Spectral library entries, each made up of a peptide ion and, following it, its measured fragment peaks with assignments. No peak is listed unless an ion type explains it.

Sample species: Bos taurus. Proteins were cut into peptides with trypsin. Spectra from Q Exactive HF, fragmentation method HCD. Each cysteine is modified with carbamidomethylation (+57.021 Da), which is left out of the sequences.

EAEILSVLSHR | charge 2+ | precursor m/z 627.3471
110.07 228 H immonium
173.09 249 a2
173.13 165 int. LS-CO
175.12 405 y1
183.08 204 b2-H2O
201.09 319 b2
201.12 129 int. LS
215.14 302 int. EI-CO
243.13 192 int. EI
312.12 245 b3-H2O
314.17 124 int. AEI
330.13 473 b3
399.21 162 y3
443.21 110 b4
512.29 309 y4
611.37 151 y5
698.39 975 y6
811.48 999 y7
924.56 294 y8
1053.62 146 y9
Match confidence: 99%

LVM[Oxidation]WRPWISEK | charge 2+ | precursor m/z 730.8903
129.10 395 y1-H2O
130.09 249 y1-NH3
147.11 714 y1
159.09 177 W immonium
185.16 796 a2
213.16 361 b2
276.15 230 y2
363.19 562 y3
698.89 999 parent-CH4SO^2+
759.40 241 y6
985.51 189 b7
1070.60 211 a8
1098.59 218 b8
1184.61 548 y9-CH4SO
1248.62 341 y9
Match confidence: 99%

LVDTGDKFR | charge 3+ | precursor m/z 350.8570
175.12 938 y1
185.16 723 a2
311.67 341 y5^2+
322.19 330 y2
353.19 192 y6-H2O^2+
362.19 999 y6^2+
410.70 261 y7-H2O^2+
419.71 503 y7^2+
450.28 571 y3
469.24 252 y8^2+
565.31 264 y4
622.33 994 y5
723.37 676 y6
838.40 629 y7
Match confidence: 99%